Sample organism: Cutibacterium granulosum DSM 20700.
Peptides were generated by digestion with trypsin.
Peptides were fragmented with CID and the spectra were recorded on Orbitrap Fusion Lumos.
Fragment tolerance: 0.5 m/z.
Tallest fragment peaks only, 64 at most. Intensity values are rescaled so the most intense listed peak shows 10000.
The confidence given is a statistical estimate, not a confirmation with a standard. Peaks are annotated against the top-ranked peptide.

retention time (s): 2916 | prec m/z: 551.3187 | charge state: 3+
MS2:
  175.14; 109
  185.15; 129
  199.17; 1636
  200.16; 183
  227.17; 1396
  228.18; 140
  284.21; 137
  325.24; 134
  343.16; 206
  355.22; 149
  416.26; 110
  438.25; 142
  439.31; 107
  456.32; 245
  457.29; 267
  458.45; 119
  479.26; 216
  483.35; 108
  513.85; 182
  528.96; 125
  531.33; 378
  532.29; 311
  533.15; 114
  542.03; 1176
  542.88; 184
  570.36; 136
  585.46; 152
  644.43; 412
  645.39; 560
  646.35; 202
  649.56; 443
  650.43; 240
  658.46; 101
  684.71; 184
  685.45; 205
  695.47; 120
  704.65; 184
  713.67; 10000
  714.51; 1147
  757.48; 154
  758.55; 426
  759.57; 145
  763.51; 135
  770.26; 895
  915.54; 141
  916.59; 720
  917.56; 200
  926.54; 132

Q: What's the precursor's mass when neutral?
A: 1650.934 Da, calculated as (m/z − 1.00728) × 3.

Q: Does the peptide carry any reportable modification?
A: No, none.

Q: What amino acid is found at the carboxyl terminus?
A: Lysine [K].

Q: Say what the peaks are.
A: a2 199.17, b2 227.17, y9++ 479.26, y5-H2O 531.33, y12++ 649.56, y14++ 713.67, y15++ 770.26

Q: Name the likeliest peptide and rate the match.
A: LLGAQLVGHLTTETAK
Probability correct: 0.99

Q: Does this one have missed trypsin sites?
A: None.

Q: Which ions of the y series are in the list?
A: y9, y12, y14 and y15.

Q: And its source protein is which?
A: CoA-disulfide reductase (L860_12635, A0A9X5LRM2), residues 393 to 408.